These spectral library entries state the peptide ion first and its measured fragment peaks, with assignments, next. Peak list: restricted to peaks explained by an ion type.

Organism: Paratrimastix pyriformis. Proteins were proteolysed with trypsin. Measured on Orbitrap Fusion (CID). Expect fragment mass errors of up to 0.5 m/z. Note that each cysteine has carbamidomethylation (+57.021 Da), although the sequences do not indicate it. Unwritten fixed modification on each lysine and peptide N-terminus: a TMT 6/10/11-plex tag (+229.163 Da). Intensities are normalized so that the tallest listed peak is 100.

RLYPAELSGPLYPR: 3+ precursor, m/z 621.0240
mz 480.4, height 100, ion b(6)(2+)
mz 537.0, height 63, ion b(7)(2+)
mz 548.2, height 15, ion y(4)
mz 580.6, height 64, ion b(8)(2+)
mz 609.2, height 73, ion b(9)(2+)
mz 615.2, height 26, ion prec-H2O(3+)
mz 645.3, height 44, ion y(5)
mz 646.3, height 18, ion y(5) isotope
mz 702.3, height 49, ion y(6)
mz 703.3, height 23, ion y(6) isotope
mz 714.2, height 40, ion b(11)(2+)
mz 789.4, height 68, ion y(7)
mz 790.3, height 18, ion y(7) isotope
mz 795.7, height 28, ion b(12)(2+)
mz 902.4, height 15, ion y(8)
mz 959.5, height 16, ion b(6)
ID confidence: 0.99

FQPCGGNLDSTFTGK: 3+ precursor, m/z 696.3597
mz 376.3, height 34, ion y(1)
mz 433.3, height 55, ion y(2)
mz 434.3, height 10, ion y(2) isotope
mz 505.3, height 29, ion b(2)
mz 506.4, height 8, ion b(2) isotope
mz 534.4, height 68, ion y(3)
mz 535.3, height 12, ion y(3) isotope
mz 552.5, height 39, ion b(8)(2+)
mz 681.4, height 28, ion y(4)
mz 682.4, height 9, ion y(4) isotope
mz 762.5, height 8, ion b(4)
mz 768.6, height 100, ion b(12)-H2O(2+)
mz 777.7, height 14, ion b(12)(2+)
mz 782.5, height 12, ion y(5)
mz 783.6, height 4, ion y(5) isotope
mz 828.2, height 70, ion b(13)(2+)
mz 990.4, height 4, ion b(7)
mz 1218.6, height 7, ion b(9)
mz 1219.7, height 4, ion b(9) isotope
ID confidence: 0.99

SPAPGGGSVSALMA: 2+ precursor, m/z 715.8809
mz 221.1, height 14, ion y(2)
mz 317.3, height 16, ion b(1)
mz 334.2, height 9, ion y(3)
mz 485.3, height 100, ion b(3)
mz 486.3, height 5, ion b(3) isotope
mz 492.2, height 14, ion y(5)
mz 706.9, height 41, ion prec-H2O(2+)
mz 939.6, height 37, ion b(9)
mz 946.4, height 80, ion y(11)
mz 1026.5, height 7, ion b(10)
mz 1097.5, height 30, ion b(11)
mz 1114.6, height 20, ion y(13)
mz 1210.8, height 42, ion b(12)
ID confidence: 0.99

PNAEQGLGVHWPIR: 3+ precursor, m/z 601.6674
mz 175.3, height 15, ion y(1)
mz 354.8, height 30, ion y(5)(2+)
mz 385.2, height 55, ion y(3)
mz 432.9, height 14, ion y(7)(2+)
mz 489.2, height 18, ion y(8)(2+)
mz 498.8, height 14, ion b(8)(2+)
mz 512.4, height 14, ion b(3)
mz 518.0, height 17, ion y(9)(2+)
mz 548.3, height 16, ion b(9)(2+)
mz 571.2, height 100, ion y(4)
mz 572.3, height 16, ion y(4) isotope
mz 595.6, height 58, ion prec-H2O(3+)
mz 616.7, height 57, ion b(10)(2+)
mz 641.2, height 29, ion b(4)
mz 708.4, height 58, ion y(5)
mz 709.7, height 44, ion b(11)(2+)
mz 769.2, height 30, ion b(5)
mz 814.8, height 68, ion b(13)(2+)
mz 826.4, height 57, ion b(6)
mz 827.6, height 14, ion b(6) isotope
mz 864.6, height 63, ion y(7)
mz 996.6, height 31, ion b(8)
mz 1095.7, height 33, ion b(9)
ID confidence: 0.99